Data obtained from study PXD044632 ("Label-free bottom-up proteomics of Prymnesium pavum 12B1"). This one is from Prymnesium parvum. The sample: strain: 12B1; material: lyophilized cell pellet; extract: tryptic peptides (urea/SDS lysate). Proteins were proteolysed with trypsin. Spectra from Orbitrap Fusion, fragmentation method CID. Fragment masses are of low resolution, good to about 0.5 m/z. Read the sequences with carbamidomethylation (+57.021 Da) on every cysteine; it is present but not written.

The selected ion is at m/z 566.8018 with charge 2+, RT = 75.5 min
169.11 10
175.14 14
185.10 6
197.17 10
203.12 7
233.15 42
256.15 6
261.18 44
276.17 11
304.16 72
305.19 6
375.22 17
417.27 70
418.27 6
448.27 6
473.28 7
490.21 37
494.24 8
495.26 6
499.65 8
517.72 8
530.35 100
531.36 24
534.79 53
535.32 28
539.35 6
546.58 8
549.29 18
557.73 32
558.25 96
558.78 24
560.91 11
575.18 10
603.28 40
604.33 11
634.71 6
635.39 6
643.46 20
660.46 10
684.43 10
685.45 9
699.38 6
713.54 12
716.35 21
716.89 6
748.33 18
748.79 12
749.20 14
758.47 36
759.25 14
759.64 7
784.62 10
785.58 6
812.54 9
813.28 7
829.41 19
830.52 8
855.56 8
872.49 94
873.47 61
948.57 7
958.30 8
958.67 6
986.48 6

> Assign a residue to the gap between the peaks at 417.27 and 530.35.
Observed difference: 113.08. Matching residue: leucine or isoleucine (L/I). Residue mass: 113.08.

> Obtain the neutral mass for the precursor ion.
Applying (m/z − 1.00728) × 2 yields 1131.589 Da.

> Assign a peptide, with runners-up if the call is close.
1. M(+15.99)LNDILIER, high

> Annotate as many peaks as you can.
175.14 [y1], 233.15 [a2], 261.18 [b2], 304.16 [y2], 375.22 [b3], 417.27 [y3], 418.27 [y3 13C], 473.28 [b4-NH3], 490.21 [b4], 530.35 [y4], 531.36 [y4 13C], 558.25 [prec-H2O++], 603.28 [b5], 604.33 [b5 13C], 643.46 [y5], 699.38 [b6-NH3], 716.35 [b6], 758.47 [y6], 829.41 [b7], 830.52 [b7 13C], 855.56 [y7-NH3], 872.49 [y7], 873.47 [y7 13C]

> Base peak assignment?
Peak m/z 530.35 -> y4: the last 4 residues (LIER), charge 1+.

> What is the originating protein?
Protein kinase domain-containing protein (AB1Y20_012103, A0AB34IQ98), residues 179 to 187.

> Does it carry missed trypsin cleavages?
The peptide contains none.